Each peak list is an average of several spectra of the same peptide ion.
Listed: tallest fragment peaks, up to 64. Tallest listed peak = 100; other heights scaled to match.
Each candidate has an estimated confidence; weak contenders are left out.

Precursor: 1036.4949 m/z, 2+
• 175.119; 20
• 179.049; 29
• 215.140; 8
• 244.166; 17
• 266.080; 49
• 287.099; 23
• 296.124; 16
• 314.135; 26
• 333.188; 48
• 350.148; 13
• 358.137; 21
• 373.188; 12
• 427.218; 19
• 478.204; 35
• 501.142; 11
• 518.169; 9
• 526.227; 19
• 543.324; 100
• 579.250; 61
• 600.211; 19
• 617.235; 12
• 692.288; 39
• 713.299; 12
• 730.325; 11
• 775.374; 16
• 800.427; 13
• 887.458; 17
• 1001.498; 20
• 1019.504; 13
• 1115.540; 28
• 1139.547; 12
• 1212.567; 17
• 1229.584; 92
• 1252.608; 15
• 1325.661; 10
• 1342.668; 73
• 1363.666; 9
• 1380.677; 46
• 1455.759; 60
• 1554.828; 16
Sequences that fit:
1. DGNAC(+57.02)VLLNNNSEQPIGTR, probability 99%
Modifications: carbamidomethylation on C5
Molecular formula: C83H138N28O32S
Monoisotopic mass: 2070.9753 Da
Intensity explained: 59%
Backbone bonds with an ion: 13 of 18
Species: Escherichia coli
Stretches of unproven order: D1-N3, E13-Q14, P15-I16, G17-T18
Fragment matches: 543.324 (y5+), 1229.584 (y11+), 1342.668 (y12+), 1455.759 (y13+), 333.188 (y3+), 1115.540 (y10+), 287.099 (b3+), 358.137 (b4+), 175.119 (y1+), 1001.498 (y9+), 600.211 (b6-NH3+), 1212.567 (y11-NH3+), 887.458 (y8+), 1554.828 (y14+), 800.427 (y7+), 713.299 (b7-NH3+), 617.235 (b6+), 373.188 (int(C(+57.02)VL)), 730.325 (b7+), 501.142 (b5-NH3+), 1325.661 (y12-NH3+), 518.169 (b5+)

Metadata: The sample analysed here came from Escherichia coli. Dissociation method: HCD.